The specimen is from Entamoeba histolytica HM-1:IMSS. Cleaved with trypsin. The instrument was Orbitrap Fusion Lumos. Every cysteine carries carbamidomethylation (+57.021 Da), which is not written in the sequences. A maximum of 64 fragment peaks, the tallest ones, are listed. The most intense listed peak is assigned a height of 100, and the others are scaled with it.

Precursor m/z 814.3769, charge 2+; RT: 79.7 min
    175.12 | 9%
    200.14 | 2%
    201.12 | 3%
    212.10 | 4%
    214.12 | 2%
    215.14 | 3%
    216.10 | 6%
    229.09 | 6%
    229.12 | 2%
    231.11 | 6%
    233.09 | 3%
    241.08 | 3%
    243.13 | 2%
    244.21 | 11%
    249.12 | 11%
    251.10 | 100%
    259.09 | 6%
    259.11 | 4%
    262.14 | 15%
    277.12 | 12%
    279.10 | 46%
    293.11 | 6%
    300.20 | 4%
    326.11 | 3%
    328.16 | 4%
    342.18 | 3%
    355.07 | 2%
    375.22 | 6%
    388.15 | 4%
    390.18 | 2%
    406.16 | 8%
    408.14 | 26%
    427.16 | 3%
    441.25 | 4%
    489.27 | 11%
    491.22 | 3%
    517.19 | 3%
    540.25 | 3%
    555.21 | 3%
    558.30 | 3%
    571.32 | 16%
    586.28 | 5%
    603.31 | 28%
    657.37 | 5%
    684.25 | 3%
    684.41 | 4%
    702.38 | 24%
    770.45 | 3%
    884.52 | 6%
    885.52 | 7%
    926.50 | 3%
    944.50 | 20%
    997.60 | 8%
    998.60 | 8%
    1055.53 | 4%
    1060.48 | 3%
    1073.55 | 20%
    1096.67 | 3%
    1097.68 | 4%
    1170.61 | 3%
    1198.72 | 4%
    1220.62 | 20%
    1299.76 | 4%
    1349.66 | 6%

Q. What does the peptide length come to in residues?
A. Length: 13 residues.

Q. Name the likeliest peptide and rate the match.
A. DYEFEELVNNIDK - secure, 99%

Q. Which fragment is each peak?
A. 262.14 (y2); 375.22 (y3); 489.27 (y4); 603.31 (y5); 702.38 (y6); 944.50 (y8); 1073.55 (y9); 1220.62 (y10); 1349.66 (y11); 279.10 (b2); 408.14 (b3); 555.21 (b4); 684.25 (b5); 586.28 (y5-NH3); 926.50 (y8-H2O); 1055.53 (y9-H2O); 251.10 (a2); 201.12 (int ID-CO); 214.12 (int VN); 215.14 (int EL-CO); 229.09 (int NN); 229.12 (int ID); 241.08 (int EE-H2O); 243.13 (int EL); 249.12 (int EF-CO); 259.09 (int EE); 259.11 (int EF-H2O); 277.12 (int EF); 293.11 (int YE); 328.16 (int VNN); 342.18 (int NNI); 388.15 (int EFE-H2O); 406.16 (int EFE); 441.25 (int LVNN)
Apparently also in the isolation window: TNLTTVISLLPPTTR [z=2] - 175.12 (y1); 216.10 (b2); 571.32 (y5); 884.52 (y8); 997.60 (y9); 1096.67 (y10)